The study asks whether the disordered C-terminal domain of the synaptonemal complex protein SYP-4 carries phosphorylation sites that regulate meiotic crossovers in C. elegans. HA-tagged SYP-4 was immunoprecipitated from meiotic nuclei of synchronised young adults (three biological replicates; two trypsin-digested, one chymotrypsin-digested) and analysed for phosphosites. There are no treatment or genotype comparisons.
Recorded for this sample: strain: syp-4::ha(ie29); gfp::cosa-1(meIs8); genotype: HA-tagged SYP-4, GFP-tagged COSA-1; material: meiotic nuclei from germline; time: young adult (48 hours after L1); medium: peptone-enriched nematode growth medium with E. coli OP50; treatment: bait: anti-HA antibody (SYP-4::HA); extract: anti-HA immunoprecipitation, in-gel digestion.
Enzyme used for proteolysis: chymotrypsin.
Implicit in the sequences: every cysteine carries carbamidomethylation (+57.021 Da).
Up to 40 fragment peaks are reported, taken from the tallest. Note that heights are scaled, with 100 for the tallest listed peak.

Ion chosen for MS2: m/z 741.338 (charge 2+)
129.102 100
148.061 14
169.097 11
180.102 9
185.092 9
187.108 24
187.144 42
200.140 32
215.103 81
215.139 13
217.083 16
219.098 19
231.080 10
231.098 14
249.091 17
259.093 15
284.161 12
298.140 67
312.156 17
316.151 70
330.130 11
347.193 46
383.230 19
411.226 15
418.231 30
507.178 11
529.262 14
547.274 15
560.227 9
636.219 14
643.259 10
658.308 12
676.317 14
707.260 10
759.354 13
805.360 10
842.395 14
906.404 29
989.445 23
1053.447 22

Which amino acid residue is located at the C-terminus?
Glutamate, E.

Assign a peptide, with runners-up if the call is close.
VDTIM[Oxidation]TEEEAKAE (prob. 99%)

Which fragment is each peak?
* 148.061 = y1
* 187.108 = a2
* 187.144 = int. TI-CO
* 200.140 = int. AK
* 215.103 = b2
* 215.139 = int. TI
* 217.083 = int. DT
* 219.098 = y2
* 231.080 = int. M[Oxidation]T-H2O
* 231.098 = int. TE
* 249.091 = int. M[Oxidation]T
* 259.093 = int. EE
* 298.140 = b3-H2O
* 316.151 = b3
* 330.130 = int. EEA
* 347.193 = y3
* 411.226 = b4-H2O
* 418.231 = y4
* 507.178 = int. M[Oxidation]TEE
* 529.262 = y5-H2O
* 547.274 = y5
* 658.308 = y6-H2O
* 676.317 = y6
* 805.360 = y7
* 906.404 = y8
* 989.445 = y9-CH4SO
* 1053.447 = y9

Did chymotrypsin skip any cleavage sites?
No missed cleavages.